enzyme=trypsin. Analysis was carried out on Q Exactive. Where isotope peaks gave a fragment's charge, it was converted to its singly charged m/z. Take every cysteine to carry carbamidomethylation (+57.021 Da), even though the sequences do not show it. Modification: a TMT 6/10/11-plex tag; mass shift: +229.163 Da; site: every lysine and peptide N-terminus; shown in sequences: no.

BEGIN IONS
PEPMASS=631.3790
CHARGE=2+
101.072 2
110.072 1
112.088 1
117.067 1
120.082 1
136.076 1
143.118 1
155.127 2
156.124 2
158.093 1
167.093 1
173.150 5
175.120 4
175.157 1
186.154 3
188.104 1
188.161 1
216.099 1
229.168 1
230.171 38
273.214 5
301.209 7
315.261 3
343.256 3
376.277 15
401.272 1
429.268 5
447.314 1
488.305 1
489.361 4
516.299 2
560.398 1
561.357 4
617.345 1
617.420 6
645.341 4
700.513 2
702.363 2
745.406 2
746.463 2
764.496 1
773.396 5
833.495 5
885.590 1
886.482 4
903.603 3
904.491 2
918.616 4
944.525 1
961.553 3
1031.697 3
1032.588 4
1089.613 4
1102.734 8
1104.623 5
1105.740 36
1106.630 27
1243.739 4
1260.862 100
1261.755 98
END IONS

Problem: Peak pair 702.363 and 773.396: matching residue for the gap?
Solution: The step is 71.033; alanine (A) has residue mass 71.037 and matches it.

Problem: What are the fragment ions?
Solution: 101.07: imm. Q; 230.17: cleaved tag; 273.21: a1; 301.21: b1; 376.28: y1; 401.27: a2; 429.27: b2; 488.31: a3; 489.36: y2; 516.30: b3; 560.40: y3; 617.35: a4; 617.42: y4; 645.34: b4; 702.36: b5; 745.41: a6; 746.46: y5; 773.40: b6; 833.50: y6; 886.48: b7; 944.53: y7-NH3; 961.55: y7; 1261.76: parent

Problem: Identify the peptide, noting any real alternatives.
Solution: AQSQ[+0.9840]GALK
ID confidence: almost certain
Other contenders: none

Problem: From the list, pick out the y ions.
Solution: y1, y2, y3, y4, y5, y6 and y7.

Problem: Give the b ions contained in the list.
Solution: b1, b2, b3, b4, b5, b6 and b7.

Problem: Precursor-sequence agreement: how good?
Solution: Error in ppm: -0.7 (calculated m/z 631.3794).